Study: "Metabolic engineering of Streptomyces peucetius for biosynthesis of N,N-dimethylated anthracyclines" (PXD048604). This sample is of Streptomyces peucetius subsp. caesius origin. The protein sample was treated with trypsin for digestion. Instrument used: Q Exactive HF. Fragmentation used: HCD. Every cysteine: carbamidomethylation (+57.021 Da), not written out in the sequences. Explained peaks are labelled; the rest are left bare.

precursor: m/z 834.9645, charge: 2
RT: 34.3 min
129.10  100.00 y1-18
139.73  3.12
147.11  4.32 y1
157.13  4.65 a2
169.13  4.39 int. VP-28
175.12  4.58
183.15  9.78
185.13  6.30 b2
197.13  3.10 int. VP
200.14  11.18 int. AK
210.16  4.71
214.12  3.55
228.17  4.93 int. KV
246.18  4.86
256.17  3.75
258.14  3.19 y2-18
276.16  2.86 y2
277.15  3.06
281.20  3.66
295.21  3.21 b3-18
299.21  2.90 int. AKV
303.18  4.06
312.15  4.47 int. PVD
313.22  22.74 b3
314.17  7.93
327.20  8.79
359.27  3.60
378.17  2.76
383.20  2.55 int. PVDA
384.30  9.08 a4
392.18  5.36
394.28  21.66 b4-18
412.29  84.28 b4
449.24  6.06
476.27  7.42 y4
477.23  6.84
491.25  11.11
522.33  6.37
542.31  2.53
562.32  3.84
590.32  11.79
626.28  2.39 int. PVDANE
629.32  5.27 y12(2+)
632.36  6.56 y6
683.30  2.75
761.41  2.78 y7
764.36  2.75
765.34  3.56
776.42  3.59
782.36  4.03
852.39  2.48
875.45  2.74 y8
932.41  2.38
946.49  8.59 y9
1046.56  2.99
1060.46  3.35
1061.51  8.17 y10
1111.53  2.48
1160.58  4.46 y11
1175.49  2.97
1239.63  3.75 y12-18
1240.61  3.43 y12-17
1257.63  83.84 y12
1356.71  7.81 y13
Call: LAKVPVDANEGVSIEK, probability 99%
Modified residues: none
Calculated monoisotopic mass: 1667.9094 Da
Precursor mass error: +3.0 ppm
Matched intensity: 74%
Cleavages seen: 12 of 15
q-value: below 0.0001
Source protein: Succinate--CoA ligase [ADP-forming] subunit beta (sucC, A0ABY6IA98)
Residues: 137-152
Neutral mass: 1667.914 Da
Residues the ladder does not order: L1-A2, G11-V12, S13-I14